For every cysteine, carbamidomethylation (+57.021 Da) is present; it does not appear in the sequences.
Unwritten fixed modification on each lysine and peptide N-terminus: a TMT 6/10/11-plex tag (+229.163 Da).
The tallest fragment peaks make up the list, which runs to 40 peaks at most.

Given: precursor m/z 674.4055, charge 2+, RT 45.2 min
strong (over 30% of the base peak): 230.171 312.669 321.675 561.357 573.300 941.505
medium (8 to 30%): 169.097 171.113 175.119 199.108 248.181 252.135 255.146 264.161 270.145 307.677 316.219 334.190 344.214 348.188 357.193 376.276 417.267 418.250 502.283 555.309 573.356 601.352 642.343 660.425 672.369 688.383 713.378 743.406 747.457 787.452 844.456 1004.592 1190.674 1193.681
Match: NTGVSVGQK
Conf.: 99%
Alternative assignments: none close
Formula: C52[13C]8H104N14[15N]2O18
Monoisotopic mass: 1346.7924 Da
Protein: Opioid binding protein/cell adhesion molecule-like (Opcml, G5E8G3)
Position in protein: 231-239
Species: Mus musculus
Measured neutral mass: 1346.796 Da
Order taken from the database: T2-G3, G7-Q8
Peak assignments:
376.276  y1
561.357  y3
660.425  y4
747.457  y5
1004.592  y8
344.214  b1
502.283  b3
601.352  b4
688.383  b5
787.452  b6
316.219  a1
417.267  a2
573.356  a4
230.171  tag ion

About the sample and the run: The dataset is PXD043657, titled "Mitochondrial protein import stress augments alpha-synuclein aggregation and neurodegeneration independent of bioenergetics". The origin of the sample is Mus musculus. Mouse model of Parkinson disease expressing A53T alpha-synuclein was compared with the same model carrying a mild mitochondrial protein import clogger (Ant1 mutant). Detergent-insoluble fractions of spinal cord were analysed by TMT proteomics to find co-aggregating mitochondrial proteins. Experimental condition: material: spinal cord, Triton X-100 insoluble fraction; extract: 0.5% Triton X-100 insoluble fraction. Proteolysis: trypsin. For these measurements the instrument was Orbitrap Fusion Lumos.